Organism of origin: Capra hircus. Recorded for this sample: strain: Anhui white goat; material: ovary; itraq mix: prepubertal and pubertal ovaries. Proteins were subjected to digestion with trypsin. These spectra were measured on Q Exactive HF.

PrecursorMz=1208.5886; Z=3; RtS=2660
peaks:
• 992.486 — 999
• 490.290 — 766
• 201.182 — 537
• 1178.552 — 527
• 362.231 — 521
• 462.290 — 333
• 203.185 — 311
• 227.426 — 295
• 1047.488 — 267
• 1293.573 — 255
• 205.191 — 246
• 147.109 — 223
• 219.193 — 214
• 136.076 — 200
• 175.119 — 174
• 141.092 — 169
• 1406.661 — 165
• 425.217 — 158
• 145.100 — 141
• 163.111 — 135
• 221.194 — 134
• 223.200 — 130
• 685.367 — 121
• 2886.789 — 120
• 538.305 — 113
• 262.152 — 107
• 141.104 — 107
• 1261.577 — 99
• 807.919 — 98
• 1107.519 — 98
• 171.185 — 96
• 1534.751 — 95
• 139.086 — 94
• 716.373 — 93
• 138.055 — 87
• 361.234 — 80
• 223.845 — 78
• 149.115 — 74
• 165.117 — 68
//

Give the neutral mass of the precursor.
3622.744 Da [(m/z − 1.00728) × 3].

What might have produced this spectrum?
1. [iTRAQ8plex]-GQPESEDK[iTRAQ8plex]YGTTTSQLDADGSYFLYSR - 0.99

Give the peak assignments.
Imm-Y = 136.076, y1 = 175.119, y2 = 262.152, b1 = 362.231, y3 = 425.217, a2 = 462.290, b2 = 490.290, y4 = 538.305, y5 = 685.367, y8 = 992.486, b7 = 1047.488, y9 = 1107.519, y10 = 1178.552, y11 = 1293.573, y12 = 1406.661, b23-H2O++ = 1534.751

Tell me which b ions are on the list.
b1, b2 and b7.

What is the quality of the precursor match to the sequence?
Theory gives m/z 1208.5914; the error is then -2.3 ppm.

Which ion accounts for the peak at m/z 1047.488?
Peak at m/z 1047.488, assigned b7: the first 7 residues (GQPESED), charge 1+.